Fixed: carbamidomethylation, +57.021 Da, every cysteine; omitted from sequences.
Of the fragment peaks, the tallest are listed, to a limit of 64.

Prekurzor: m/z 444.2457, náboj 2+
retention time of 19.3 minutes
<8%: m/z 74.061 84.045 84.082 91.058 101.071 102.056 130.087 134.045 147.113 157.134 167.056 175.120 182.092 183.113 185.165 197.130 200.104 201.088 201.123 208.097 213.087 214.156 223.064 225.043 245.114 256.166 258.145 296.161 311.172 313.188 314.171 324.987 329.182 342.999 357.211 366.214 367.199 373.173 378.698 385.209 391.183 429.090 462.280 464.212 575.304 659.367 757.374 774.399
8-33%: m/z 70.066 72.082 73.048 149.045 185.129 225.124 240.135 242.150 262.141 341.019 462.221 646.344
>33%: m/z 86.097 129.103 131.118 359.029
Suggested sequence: LQAIAEKD, 0.99
Modifications: none
Formula: C38H66N10O14
Monoisotopic mass: 886.4760 Da
Explained intensity: 55%
Bond coverage: 7 of 7
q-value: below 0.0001
Ions assigned:
y1	134.045
y2	262.141
y3	391.183
y4	462.221
y5	575.304
y6	646.344
y7	774.399
b2	242.150
b3	313.188
y2-NH3	245.114
y3-H2O	373.173
y7-NH3	757.374
y7-H2O++	378.698
b2-NH3	225.124
b3-NH3	296.161
a2	214.156
int(AI-CO)	157.134
int(AI)	185.129
int(QA)	200.104
int(AE)	201.088
int(EK-H2O)	240.135
int(AIA)	256.166
int(EK)	258.145
int(AEK-H2O)	311.172
int(IAE)	314.171
int(AEK)	329.182
int(AIAE)	385.209
imm(E-H2O)	84.045
imm(K-NH3)	84.082
imm(L/I)	86.097
imm(Q)	101.071
imm(E)	102.056

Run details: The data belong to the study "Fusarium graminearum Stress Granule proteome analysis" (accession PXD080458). Organism of origin: Fusarium graminearum. The sample: extract: stress granule-enriched fraction. The proteins had been digested by trypsin. MS/MS acquired on Q Exactive.